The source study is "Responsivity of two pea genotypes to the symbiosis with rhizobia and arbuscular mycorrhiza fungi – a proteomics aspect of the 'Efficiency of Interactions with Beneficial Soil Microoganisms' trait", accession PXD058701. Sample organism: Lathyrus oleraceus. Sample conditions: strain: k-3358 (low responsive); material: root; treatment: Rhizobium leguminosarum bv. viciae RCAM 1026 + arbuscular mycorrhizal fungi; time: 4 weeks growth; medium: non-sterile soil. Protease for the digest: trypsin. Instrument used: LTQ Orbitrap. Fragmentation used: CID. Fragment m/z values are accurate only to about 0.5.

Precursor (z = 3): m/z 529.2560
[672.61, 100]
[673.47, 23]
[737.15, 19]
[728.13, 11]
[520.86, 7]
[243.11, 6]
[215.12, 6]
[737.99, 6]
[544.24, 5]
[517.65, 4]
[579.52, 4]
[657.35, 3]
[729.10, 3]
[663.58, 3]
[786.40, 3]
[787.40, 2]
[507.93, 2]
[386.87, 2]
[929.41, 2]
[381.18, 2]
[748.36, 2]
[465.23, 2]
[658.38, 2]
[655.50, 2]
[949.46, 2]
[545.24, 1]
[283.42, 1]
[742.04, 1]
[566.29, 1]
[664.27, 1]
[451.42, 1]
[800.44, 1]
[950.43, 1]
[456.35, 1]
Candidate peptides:
  LEGEHAYEIYSFK (near certain, 99%)
Modified residues: none | Elemental formula: C74H104N16O23 | Calculated monoisotopic mass: 1584.7460 Da | Matched intensity: 71% | Backbone bonds with an ion: 8 of 12 | Precursor neutral mass: 1584.746 Da | Stretches of unproven order: G3-E4, Y10-K13
Assignments:
544.24: y(4)
657.35: y(5)
786.40: y(6)
949.46: y(7)
579.52: y(9) 2+
672.61: y(11) 2+
737.15: y(12) 2+
243.11: b(2)
566.29: b(5)
929.41: b(8)
215.12: a(2)
728.13: y(12)-H2O 2+ or y(12)-NH3 2+
545.24: y(4) M+1
658.38: y(5) M+1
950.43: y(7) M+1